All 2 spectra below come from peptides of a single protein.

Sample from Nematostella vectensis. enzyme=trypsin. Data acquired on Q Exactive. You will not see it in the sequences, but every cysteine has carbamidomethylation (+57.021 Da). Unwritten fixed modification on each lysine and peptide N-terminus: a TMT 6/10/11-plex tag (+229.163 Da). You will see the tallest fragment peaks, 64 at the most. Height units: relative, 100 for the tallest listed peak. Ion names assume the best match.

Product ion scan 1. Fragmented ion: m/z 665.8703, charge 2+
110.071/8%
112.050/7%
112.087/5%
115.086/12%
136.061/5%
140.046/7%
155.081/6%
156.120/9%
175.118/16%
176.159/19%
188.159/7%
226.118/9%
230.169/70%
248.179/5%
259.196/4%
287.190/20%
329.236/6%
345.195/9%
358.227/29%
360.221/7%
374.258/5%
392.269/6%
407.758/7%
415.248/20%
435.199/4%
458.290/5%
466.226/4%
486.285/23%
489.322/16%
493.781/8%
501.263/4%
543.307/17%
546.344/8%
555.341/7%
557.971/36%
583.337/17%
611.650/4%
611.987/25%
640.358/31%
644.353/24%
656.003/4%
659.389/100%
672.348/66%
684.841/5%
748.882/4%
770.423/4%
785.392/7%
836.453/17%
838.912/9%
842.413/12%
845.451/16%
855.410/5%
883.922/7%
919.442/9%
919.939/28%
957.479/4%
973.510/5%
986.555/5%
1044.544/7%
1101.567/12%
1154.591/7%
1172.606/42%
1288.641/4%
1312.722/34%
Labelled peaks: 489.322 y2 +P[Oxidation]K, 546.344 y3 +G, 659.389 y4 +P[Oxidation], 845.451 y6 +GE, 973.510 y7 +Q, 1044.544 y8 +A, 287.190 b1 +G, 358.227 b2 +A, 486.285 b3 +Q, 543.307 b4 +G, 672.348 b5 +E, 785.392 b6 +P[Oxidation], 842.413 b7 +G, 770.423 y5-H2O, 259.196 a1, 458.290 a3, 644.353 a5, 230.169 whole tag
Assignment: GAQGEP[Oxidation]GP[Oxidation]K [fairly confident]

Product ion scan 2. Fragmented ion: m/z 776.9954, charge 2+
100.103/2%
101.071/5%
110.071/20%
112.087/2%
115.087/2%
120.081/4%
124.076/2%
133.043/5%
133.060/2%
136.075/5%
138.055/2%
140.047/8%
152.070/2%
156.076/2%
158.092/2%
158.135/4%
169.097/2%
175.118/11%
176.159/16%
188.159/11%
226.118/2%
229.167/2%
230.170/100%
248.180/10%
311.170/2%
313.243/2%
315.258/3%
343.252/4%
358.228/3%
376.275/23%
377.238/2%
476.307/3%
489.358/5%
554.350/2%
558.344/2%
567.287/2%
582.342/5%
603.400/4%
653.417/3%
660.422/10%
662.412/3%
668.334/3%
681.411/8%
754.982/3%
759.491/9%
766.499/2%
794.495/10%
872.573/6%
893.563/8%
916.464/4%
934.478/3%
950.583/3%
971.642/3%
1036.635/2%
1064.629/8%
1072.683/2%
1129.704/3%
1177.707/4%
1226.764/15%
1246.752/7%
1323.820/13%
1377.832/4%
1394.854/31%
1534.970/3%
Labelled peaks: 376.275 y1 +K, 489.358 y2 +I, 603.400 y3 +N, 660.422 y4 +G, 759.491 y5 +V, 872.573 y6 +I, 971.642 y7 +V, 1072.683 y8 +T, 1129.704 y9 +G, 1226.764 y10 +P, 582.342 b4, 681.411 b5 +V, 794.495 b6 +I, 893.563 b7 +V, 950.583 b8 +G, 1064.629 b9 +N, 1177.707 b10 +I, 554.350 a4, 653.417 a5, 766.499 a6, 1036.635 a9, 230.170 whole tag
Assignment: PPGTVIVGNIK [confident]

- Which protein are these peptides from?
  Laminin G domain-containing protein (NEMVEDRAFT_v1g205490, A7S1U8).

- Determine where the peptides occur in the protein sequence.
  PPGTVIVGNIK (265-275), GAQGEPGPK (481-489).

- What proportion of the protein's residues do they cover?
  Coverage 3% (20/693 residues).